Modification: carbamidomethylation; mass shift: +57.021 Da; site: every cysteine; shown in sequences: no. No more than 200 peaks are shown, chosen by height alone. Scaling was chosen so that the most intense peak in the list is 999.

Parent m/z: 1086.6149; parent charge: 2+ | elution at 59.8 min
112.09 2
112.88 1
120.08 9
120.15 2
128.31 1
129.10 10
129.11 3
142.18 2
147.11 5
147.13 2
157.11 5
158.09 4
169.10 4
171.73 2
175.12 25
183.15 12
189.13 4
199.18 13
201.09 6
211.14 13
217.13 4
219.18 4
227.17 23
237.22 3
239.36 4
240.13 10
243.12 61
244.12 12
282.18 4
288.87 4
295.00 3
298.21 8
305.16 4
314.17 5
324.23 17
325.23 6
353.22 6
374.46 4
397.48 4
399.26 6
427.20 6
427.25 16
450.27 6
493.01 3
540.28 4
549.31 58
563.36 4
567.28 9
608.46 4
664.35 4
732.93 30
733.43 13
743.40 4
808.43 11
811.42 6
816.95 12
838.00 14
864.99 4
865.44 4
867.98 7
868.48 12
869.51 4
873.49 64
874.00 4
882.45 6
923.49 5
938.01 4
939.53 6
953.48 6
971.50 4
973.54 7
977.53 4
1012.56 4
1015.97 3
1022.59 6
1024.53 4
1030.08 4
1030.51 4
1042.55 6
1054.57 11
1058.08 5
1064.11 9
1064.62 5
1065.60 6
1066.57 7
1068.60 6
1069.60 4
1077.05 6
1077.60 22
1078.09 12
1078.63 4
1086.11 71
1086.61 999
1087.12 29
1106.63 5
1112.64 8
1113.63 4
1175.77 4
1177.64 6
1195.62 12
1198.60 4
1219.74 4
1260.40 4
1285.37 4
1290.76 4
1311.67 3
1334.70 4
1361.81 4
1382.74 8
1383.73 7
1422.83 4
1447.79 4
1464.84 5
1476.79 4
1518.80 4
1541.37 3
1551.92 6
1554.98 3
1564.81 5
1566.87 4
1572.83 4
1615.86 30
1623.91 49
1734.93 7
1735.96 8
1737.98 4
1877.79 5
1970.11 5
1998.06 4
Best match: LLAELPALRELAAFDNLFR (0.99)
Modifications: none | Chemical formula: C101H162N26O27 | Calculated mass: 2171.2103 Da | Precursor error: +2.3 ppm
Assigned peaks: [(112.09, "immonium R-NH3"), (120.08, "immonium F"), (129.11, "immonium R"), (157.11, "y1-H2O"), (158.09, "y1-NH3"), (169.10, "int PA"), (175.12, "y1"), (183.15, "int LP-CO"), (199.18, "a2"), (201.09, "int AE"), (211.14, "int LP"), (227.17, "b2"), (282.18, "int LPA"), (298.21, "b3"), (305.16, "y2-NH3"), (314.17, "int LAE"), (399.26, "a4"), (427.25, "b4"), (549.31, "y4"), (664.35, "y5"), (808.43, "y14-NH3++"), (811.42, "y6"), (816.95, "y14++"), (864.99, "y15-NH3++"), (865.44, "y7-NH3"), (873.49, "y15++"), (874.00, "y15++ M+1"), (882.45, "y7"), (938.01, "y16++"), (953.48, "y8"), (973.54, "y17++"), (1030.08, "y18++"), (1066.57, "y9"), (1077.60, "precursor-H2O++"), (1078.09, "precursor-NH3++"), (1086.61, "precursor++"), (1087.12, "precursor++ M+1"), (1106.63, "b10"), (1195.62, "y10"), (1219.74, "b11"), (1290.76, "b12"), (1334.70, "y11-NH3"), (1361.81, "b13"), (1447.79, "y12-NH3"), (1518.80, "y13-NH3"), (1615.86, "y14-NH3"), (1623.91, "b15"), (1737.98, "b16")]

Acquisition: Conditions of this sample: run type: standard. Acquired with HCD fragmentation. Source: synthetic peptides.